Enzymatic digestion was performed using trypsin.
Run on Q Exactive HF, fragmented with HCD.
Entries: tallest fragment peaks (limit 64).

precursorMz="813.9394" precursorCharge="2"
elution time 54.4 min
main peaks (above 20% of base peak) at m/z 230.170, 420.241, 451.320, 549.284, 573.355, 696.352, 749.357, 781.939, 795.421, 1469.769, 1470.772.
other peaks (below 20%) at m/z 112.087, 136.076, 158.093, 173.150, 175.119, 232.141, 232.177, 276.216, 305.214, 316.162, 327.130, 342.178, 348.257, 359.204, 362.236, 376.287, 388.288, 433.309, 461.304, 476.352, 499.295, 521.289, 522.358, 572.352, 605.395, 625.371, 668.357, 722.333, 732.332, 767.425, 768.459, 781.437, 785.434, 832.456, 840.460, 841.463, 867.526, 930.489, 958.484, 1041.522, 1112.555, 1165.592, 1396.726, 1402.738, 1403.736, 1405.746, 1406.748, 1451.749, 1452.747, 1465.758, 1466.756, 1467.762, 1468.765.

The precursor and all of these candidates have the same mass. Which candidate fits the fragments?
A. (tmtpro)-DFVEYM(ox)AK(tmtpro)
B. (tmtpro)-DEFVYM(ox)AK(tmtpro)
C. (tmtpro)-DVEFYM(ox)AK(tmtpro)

B. Per candidate, the matched b and y ions number 6 for A, 8 for B and 6 for C.

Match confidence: secure, 99%
Ion assignments: 136.076 (imm. Y) | 305.214 (tag ion) | 420.241 (b1) | 433.309 (y1-H2O) | 451.320 (y1) | 521.289 (a2) | 522.358 (y2) | 549.284 (b2) | 605.395 (y3-CH4SO) | 668.357 (a3) | 696.352 (b3) | 767.425 (a4) | 768.459 (y4-CH4SO) | 781.939 (p-CH4SO 2+) | 795.421 (b4) | 832.456 (y4) | 867.526 (y5-CH4SO) | 930.489 (a5) | 958.484 (b5) | 1041.522 (b6-CH4SO) | 1112.555 (b7-CH4SO)